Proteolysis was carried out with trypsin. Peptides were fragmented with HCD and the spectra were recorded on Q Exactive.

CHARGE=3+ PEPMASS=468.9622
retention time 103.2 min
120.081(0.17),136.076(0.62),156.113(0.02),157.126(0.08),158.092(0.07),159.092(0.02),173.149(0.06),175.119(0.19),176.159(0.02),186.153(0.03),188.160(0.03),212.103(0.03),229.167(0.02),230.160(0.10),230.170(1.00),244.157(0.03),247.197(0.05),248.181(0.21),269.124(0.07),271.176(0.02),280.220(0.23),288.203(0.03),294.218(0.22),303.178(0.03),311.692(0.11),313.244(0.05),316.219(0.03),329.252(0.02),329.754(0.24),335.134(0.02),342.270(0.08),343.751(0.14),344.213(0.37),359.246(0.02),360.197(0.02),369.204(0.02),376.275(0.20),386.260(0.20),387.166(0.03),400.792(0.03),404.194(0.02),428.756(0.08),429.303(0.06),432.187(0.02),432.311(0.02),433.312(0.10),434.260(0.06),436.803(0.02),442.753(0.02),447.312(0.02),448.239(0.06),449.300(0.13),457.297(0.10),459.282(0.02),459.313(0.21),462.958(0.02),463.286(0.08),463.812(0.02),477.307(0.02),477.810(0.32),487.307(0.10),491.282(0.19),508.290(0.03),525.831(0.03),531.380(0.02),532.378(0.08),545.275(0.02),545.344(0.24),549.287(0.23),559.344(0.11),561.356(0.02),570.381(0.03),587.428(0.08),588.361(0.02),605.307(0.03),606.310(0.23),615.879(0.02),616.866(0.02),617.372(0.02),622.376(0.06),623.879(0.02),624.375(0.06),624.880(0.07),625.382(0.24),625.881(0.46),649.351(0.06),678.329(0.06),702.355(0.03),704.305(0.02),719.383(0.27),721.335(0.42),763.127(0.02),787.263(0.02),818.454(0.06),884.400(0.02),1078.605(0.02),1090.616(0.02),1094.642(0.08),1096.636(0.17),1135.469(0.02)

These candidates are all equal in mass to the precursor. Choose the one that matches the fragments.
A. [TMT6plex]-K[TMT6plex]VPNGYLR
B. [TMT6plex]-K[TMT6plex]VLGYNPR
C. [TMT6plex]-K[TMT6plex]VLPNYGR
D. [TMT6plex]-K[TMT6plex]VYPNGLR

[TMT6plex]-K[TMT6plex]VPNGYLR, labeled A.

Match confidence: confident, 99%
Fragment annotation:
230.170	cleaved tag
136.076	immonium Y
477.810	b5^2
719.383	y6
294.218	b1^2
175.119	y1
343.751	b2^2
449.300	b4^2
559.344	b6^2
587.428	b1
463.286	precursor-17^3
158.092	y1-17
269.124	internal-PNG
818.454	y7
288.203	y2
605.307	y5-17
508.290	y4
702.355	y6-17
271.176	y2-17
432.187	internal-PNGY
545.275	internal-PNGYL
335.134	internal-NGY
360.197	y6^2
462.958	precursor-18^3
615.879	b7^2